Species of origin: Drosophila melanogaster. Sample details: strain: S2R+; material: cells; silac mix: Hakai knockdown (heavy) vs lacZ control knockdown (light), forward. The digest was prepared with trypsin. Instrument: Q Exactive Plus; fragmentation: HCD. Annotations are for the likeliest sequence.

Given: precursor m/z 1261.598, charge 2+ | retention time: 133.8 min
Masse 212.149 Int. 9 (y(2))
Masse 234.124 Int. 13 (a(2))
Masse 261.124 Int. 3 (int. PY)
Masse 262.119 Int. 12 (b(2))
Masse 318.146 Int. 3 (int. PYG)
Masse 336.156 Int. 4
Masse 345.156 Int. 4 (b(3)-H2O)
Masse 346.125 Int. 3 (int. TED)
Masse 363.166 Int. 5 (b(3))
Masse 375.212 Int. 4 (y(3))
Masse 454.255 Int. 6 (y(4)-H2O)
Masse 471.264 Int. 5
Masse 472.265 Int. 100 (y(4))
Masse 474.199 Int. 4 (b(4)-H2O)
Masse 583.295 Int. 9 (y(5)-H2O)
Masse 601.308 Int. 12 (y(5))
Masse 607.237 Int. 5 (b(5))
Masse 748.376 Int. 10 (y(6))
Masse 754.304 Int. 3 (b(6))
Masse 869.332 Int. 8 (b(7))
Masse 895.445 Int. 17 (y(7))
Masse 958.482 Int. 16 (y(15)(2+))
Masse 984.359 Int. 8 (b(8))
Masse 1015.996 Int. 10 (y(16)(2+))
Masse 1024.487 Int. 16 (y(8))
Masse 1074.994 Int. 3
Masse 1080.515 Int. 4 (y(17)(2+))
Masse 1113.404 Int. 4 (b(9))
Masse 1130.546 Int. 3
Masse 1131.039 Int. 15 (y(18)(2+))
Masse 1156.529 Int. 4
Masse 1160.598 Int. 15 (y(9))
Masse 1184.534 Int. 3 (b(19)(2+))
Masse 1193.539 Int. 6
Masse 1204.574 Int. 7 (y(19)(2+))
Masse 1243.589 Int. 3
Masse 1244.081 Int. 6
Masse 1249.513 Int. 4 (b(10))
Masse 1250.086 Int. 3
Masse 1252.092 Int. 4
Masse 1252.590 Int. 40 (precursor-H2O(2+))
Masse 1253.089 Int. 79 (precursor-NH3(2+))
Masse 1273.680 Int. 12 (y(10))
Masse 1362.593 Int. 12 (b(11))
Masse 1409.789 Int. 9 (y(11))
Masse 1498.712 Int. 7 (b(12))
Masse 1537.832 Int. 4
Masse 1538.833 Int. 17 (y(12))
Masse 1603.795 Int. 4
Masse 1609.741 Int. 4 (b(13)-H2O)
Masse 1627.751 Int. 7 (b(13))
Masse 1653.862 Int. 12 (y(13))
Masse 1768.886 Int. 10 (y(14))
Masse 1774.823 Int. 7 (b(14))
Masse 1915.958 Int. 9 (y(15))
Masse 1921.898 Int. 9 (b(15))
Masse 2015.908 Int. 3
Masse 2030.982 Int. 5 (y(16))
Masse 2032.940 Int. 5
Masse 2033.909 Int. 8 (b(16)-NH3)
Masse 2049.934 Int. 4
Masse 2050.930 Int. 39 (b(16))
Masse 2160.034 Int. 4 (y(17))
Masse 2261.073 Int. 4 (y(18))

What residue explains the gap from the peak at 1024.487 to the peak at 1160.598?
Subtraction gives 136.111, which matches the residue mass of lysine (K) with a heavy SILAC label (136.109).

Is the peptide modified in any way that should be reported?
Yep: a heavy SILAC label on K10, a heavy SILAC label on K12 and a heavy SILAC label on K20.

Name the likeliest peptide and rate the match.
NFTEDFDDEK[Label:13C(6)15N(2)]LK[Label:13C(6)15N(2)]EFFEPYGK[Label:13C(6)15N(2)]
Chance of being right: 0.99
Close rivals: none in contention

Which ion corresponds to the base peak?
The m/z 472.265 peak is y(4), meaning the last 4 residues (PYGK), charge 1+.

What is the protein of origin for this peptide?
Polyadenylate-binding protein (pAbp, P21187), residues 189 to 208.

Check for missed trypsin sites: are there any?
No.

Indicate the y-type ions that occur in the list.
y2, y3, y4, y5, y6, y7, y8, y9, y10, y11, y12, y13, y14, y15, y16, y17, y18 and y19.